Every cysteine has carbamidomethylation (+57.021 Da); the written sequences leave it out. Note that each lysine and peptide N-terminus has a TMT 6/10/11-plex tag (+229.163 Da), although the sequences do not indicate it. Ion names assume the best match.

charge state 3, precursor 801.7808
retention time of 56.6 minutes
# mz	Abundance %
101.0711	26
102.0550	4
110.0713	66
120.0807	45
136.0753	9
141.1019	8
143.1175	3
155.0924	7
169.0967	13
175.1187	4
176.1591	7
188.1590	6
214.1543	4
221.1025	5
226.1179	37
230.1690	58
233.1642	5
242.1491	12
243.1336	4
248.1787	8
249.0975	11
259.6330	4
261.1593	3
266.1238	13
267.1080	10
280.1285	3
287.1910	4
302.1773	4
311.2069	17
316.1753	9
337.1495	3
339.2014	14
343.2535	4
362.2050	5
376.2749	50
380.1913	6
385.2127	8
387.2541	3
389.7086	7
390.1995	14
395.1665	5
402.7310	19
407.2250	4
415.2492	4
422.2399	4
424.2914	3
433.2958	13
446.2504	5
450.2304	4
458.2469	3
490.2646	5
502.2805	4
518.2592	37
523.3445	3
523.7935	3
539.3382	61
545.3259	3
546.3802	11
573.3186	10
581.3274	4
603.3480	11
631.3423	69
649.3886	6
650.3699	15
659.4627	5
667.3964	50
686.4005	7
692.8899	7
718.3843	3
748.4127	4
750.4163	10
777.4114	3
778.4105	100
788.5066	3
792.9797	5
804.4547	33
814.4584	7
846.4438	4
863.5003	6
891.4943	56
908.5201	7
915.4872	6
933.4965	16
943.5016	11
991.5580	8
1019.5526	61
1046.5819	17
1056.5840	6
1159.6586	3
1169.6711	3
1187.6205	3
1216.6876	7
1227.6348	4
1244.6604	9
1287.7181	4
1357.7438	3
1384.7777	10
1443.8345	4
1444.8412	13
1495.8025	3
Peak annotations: 101.0711 imm. Q | 102.0550 imm. E | 110.0713 imm. H | 120.0807 imm. F | 136.0753 imm. Y | 141.1019 int(PA-CO) | 169.0967 int(PA) | 214.1543 int(QL-CO) | 226.1179 int(QP) | 230.1690 whole tag | 233.1642 int(LF-CO) | 242.1491 int(QL) | 243.1336 int(LE) | 249.0975 int(EH-H2O) | 261.1593 int(LF) | 266.1238 int(HQ) | 267.1080 int(EH) | 339.2014 int(IQP) | 362.2050 a1 | 376.2749 y1 | 380.1913 int(LEH) | 390.1995 b1 | 395.1665 int(EHQ) | 402.7310 y4++ | 458.2469 y5-H2O++ | 490.2646 a2 | 518.2592 b2 | 523.7935 y6++ | 539.3382 y2 | 581.3274 int(PAGILE) | 603.3480 a3 | 631.3423 b3 | 649.3886 y3-H2O | 650.3699 y3-NH3 | 667.3964 y3 | 692.8899 y10++ | 748.4127 y11-NH3++ | 750.4163 a4 | 778.4105 b4 | 804.4547 y4 | 863.5003 a5 | 891.4943 b5 | 915.4872 y5-H2O | 933.4965 y5 | 991.5580 a6 | 1019.5526 b6 | 1046.5819 y6 | 1159.6586 y7 | 1216.6876 y8 | 1227.6348 b9-NH3 | 1244.6604 b9 | 1287.7181 y9 | 1357.7438 b10 | 1384.7777 y10 | 1495.8025 y11-NH3
Hits: {"CQLFIQPAGILEHQYK": 0.99}
Modifications: only the fixed ones
Error: +0.8 ppm
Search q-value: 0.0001
Source protein: Intermembrane lipid transfer protein VPS13C (VPS13C, Q709C8)
Observed mass: 2402.321 Da
Order taken from the database: none

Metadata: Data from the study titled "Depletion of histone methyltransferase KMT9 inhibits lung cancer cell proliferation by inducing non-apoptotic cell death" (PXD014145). The origin of the sample is Homo sapiens. The sample: strain: A549; material: cells; time: 3 days after transfection; medium: DMEM with 10% fetal calf serum; mixed conditions: siControl and siKMT9alpha knock-down, 4 replicates each. enzyme=trypsin. The peptide ions were fragmented by HCD; the mass spectrometer was Q Exactive.